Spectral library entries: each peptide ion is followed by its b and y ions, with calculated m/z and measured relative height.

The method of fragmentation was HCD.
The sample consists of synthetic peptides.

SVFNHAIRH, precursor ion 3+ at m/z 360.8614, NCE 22
156.077   5 [y1]
187.108   10 [b2]
248.653   1 [y4^2]
293.143   1 [b5^2]
312.178   2 [y2]
317.183   13 [y5^2]
334.176   1 [b3]
374.204   8 [y6^2]
385.203   1 [b7^2]
425.262   4 [y3]
447.738   100 [y7^2]
463.254   1 [b8^2]
496.299   8 [y4]
497.272   8 [y8^2]
585.278   1 [b5]
633.358   4 [y5]
747.401   1 [y6]
769.399   1 [b7]

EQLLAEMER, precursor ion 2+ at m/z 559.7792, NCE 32
175.119   9 [y1]
258.108   28 [b2]
304.162   3 [y2]
371.193   10 [b3]
374.687   1 [y6^2]
431.229   1 [y7^2]
435.202   16 [y3]
484.277   1 [b4]
564.245   32 [y4]
635.282   100 [y5]
748.366   66 [y6]
861.450   55 [y7]
989.508   1 [y8]

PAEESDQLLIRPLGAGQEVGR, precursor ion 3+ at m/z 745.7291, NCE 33
169.097   67 [b2]
175.119   26 [y1]
232.140   13 [y2]
298.140   38 [b3]
331.209   18 [y3]
427.182   16 [b4]
570.318   23 [y11^2]
588.310   15 [y5]
626.860   15 [y12^2]
629.241   6 [b6]
645.331   6 [y6]
683.402   26 [y13^2]
716.369   5 [y7]
739.944   11 [y14^2]
773.390   11 [y8]
803.973   47 [y15^2]
861.487   19 [y16^2]
905.003   62 [y17^2]
969.524   56 [y18^2]
983.527   20 [y10]
1034.045   100 [y19^2]
1069.564   84 [y20^2]

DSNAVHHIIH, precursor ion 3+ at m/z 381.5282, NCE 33
156.077   100 [y1]
203.066   3 [b2]
260.156   7 [y4^2]
269.161   9 [y2]
317.109   1 [b3]
328.685   14 [y5^2]
378.219   4 [y6^2]
382.245   3 [y3]
413.738   6 [y7^2]
470.759   3 [y8^2]
514.275   4 [y9^2]
519.304   7 [y4]
656.363   5 [y5]
755.431   1 [y6]

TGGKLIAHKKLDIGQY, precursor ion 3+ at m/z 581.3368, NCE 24
159.076   8 [b2]
182.081   100 [y1]
216.098   2 [b3]
310.140   15 [y2]
344.193   5 [b4]
367.161   9 [y3]
389.732   15 [b8^2]
453.780   21 [b9^2]
457.277   6 [b5]
480.245   6 [y4]
482.777   6 [y8^2]
517.827   7 [b10^2]
551.306   6 [y9^2]
570.361   7 [b6]
574.369   10 [b11^2]
586.825   2 [y10^2]
595.272   1 [y5]
631.883   26 [b12^2]
641.398   7 [b7]
643.367   1 [y11^2]
688.425   38 [b13^2]
699.909   5 [y12^2]
716.935   38 [b14^2]
763.956   2 [y13^2]
778.457   4 [b8]
780.965   99 [b15^2]
792.467   8 [y14^2]
820.978   4 [y15^2]
836.451   4 [y7]
964.546   4 [y8]
1101.605   1 [y9]